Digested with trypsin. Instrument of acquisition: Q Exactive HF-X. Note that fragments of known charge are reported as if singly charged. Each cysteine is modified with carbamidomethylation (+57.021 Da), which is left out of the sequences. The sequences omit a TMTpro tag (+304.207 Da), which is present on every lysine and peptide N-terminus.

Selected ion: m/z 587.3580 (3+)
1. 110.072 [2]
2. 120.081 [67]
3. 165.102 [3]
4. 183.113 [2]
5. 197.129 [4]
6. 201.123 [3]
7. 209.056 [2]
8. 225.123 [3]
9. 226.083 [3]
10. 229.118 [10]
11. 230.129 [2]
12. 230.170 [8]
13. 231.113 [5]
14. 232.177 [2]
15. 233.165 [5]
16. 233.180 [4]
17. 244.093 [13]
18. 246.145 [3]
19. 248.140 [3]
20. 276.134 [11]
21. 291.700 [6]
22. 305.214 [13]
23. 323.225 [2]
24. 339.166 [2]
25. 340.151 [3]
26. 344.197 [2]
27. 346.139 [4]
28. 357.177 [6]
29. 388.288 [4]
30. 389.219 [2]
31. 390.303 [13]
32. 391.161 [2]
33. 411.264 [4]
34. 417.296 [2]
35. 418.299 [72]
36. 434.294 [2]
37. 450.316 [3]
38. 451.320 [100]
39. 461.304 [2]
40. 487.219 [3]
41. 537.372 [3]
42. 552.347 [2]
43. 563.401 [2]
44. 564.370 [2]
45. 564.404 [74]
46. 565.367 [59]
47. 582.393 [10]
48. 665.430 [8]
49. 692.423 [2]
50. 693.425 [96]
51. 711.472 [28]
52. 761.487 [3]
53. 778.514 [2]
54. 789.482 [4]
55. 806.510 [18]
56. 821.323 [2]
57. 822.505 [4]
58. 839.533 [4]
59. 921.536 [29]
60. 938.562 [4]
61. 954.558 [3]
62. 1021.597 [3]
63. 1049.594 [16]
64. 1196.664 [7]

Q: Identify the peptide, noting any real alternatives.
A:
- IFQLDQFLK | 99%

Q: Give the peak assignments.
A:
- 120.081: imm. F
- 201.123: internal LD-CO
- 229.118: internal LD
- 244.093: internal DQ
- 248.140: internal FQ-CO
- 276.134: internal FQ
- 305.214: intact tag
- 357.177: internal QLD
- 389.219: internal FQL
- 390.303: a1
- 391.161: internal DQF
- 418.299: b1
- 434.294: y1-NH3
- 451.320: y1
- 537.372: a2
- 564.404: y2
- 565.367: b2
- 665.430: a3
- 693.425: b3
- 711.472: y3
- 778.514: a4
- 789.482: b4-NH3
- 806.510: b4
- 822.505: y4-NH3
- 839.533: y4
- 921.536: b5
- 954.558: y5
- 1021.597: a6
- 1049.594: b6
- 1196.664: b7

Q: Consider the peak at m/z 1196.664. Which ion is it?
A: For m/z 1196.664, the assignment is b7: the first 7 residues (IFQLDQF), charge 1+.

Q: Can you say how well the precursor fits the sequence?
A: Error -0.4 ppm vs. calculated m/z 587.3583.

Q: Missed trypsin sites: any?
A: No.